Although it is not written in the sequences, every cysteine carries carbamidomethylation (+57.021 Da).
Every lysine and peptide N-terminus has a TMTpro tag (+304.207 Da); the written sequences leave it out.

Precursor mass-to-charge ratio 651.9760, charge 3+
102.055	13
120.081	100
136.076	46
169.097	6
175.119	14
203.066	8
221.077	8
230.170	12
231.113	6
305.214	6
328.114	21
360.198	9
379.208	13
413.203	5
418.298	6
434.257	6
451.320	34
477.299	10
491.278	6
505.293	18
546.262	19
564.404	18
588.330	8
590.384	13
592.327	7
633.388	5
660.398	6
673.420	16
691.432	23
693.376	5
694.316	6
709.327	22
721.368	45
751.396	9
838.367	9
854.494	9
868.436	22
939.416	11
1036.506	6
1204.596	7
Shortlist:
- GETEFFTEYGEANR (confident, 99%)
Modified residues: only the fixed ones | Formula: C80[13C]7H125N19[15N]2O30 | Monoisotopic mass: 1952.9077 Da | Precursor error: -0.8 ppm | Explained intensity: 55% | Bond coverage: 10 of 13 | Precursor neutral mass: 1952.906 Da
Fragment annotation: {"y(1)": 175.119, "y(3)": 360.198, "y(5)": 546.262, "y(6)": 709.327, "y(7)": 838.367, "y(8)": 939.416, "b(2)": 491.278, "b(3)": 592.327, "b(4)": 721.368, "b(5)": 868.436, "a(4)": 693.376, "imm E": 102.055, "imm F": 120.081, "imm Y": 136.076, "whole tag": 305.214}

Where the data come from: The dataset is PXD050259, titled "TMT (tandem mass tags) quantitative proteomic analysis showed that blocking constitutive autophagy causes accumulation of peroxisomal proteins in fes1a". Source organism: Arabidopsis thaliana. Experimental condition: material: seedlings; medium: MS solid medium. Cleaved with trypsin. The fragmentation method was HCD, and the measurements were made on Q Exactive HF.